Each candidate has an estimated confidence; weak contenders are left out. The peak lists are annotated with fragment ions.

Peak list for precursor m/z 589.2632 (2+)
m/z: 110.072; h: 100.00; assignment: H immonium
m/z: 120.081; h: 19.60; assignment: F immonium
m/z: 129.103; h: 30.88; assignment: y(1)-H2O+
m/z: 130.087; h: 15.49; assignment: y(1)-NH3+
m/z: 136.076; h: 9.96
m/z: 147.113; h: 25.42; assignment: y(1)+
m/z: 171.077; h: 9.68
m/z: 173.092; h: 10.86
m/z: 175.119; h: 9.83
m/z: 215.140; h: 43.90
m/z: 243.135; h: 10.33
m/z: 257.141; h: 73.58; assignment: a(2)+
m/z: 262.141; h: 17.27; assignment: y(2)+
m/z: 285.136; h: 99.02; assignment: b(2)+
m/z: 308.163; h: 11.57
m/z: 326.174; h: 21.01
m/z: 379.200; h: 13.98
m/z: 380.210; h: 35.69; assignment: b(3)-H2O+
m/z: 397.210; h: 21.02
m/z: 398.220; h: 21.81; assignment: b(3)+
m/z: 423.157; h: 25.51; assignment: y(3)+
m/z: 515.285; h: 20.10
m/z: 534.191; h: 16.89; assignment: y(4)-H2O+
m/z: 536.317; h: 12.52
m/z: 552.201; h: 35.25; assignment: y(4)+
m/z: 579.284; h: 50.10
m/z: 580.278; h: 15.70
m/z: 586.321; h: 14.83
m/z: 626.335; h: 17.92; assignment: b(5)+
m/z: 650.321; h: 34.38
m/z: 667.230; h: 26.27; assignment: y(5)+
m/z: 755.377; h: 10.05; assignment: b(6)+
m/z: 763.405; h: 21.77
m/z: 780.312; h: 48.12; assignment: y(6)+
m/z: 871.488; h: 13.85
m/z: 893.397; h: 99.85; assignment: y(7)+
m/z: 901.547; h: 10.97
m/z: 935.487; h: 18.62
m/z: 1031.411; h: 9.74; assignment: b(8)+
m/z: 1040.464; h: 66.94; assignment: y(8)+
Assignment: HFILDEC[Carboxymethyl]DK [secure, 99%]
PTMs: carboxymethylation on C7
Calculated mass: 1176.5121 Da
Mass error: -0.2 ppm
Bonds covered: 8 of 8
Source protein: Spliceosome RNA helicase Ddx39b (Ddx39b, Q9Z1N5)
Order not shown by the fragments: none
Likely co-fragmented peptide: EITALAPSTM[Oxidation]K/2 at m/z 589.31, with b(2)+ 243.14, y(5)+ 579.28, y(6)+ 650.32, y(7)+ 763.41, y(9)+ 935.49

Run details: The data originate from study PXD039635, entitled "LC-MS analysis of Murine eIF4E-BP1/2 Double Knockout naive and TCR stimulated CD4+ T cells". Material from Mus musculus was analysed. Proteomes of naive CD4+ T cells from eIF4E-BP1/2 double knockout and wild type mice are compared before and after 48 h TCR stimulation. The design tests the effect of loss of the eIF4E-binding proteins and of T cell stimulation. Experimental condition: material: CD4+ T cells. Enzymatic digestion was performed using trypsin. MS/MS acquired on Orbitrap Fusion.